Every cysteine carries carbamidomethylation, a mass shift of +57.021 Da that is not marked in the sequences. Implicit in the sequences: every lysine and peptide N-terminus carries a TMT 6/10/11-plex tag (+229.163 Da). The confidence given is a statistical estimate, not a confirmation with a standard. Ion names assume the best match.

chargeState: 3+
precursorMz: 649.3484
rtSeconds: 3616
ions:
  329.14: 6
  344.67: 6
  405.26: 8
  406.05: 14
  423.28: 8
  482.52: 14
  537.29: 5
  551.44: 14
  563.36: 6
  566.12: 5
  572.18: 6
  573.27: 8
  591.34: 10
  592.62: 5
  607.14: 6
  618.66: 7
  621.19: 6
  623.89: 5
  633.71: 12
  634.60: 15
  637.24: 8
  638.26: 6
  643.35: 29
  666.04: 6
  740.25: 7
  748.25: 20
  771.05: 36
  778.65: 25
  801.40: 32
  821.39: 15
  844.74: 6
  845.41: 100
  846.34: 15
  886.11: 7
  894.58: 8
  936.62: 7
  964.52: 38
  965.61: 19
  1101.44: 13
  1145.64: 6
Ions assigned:
- 406.05: y4
- 748.25: y7 +NID
- 845.41: y8 +P
- 423.28: y8(2+)
- 1145.64: y10 +YH
- 591.34: b3 +FLT
- 801.40: b5 +PI
- 964.52: b6 +Y
- 1101.44: b7 +H
- 551.44: b7(2+)
- 771.05: b11(2+)
- 563.36: a3
- 643.35: parent-H2O(3+)
- 846.34: y8 iso1
- 965.61: b6 iso1
Best match: FLTPIYHPNIDSSGR
Reliability: 0.99
Chemical formula: C86[13C]4H137N22[15N]O25 | Theoretical neutral mass: 1945.0261 Da | Precursor mass error: -1.4 ppm | Bonds covered: 6 of 14 | From protein: Ubiquitin-conjugating enzyme E2 T (Ube2t, Q9CQ37) | Protein positions: 70-84 | Observed mass: 1945.023 Da

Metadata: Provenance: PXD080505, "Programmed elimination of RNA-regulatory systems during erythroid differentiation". The study's record names Homo sapiens and Mus musculus. The peptides result from digestion with trypsin. Peptide fragmentation: CID. The fragment scans are low resolution (about ±0.5 m/z).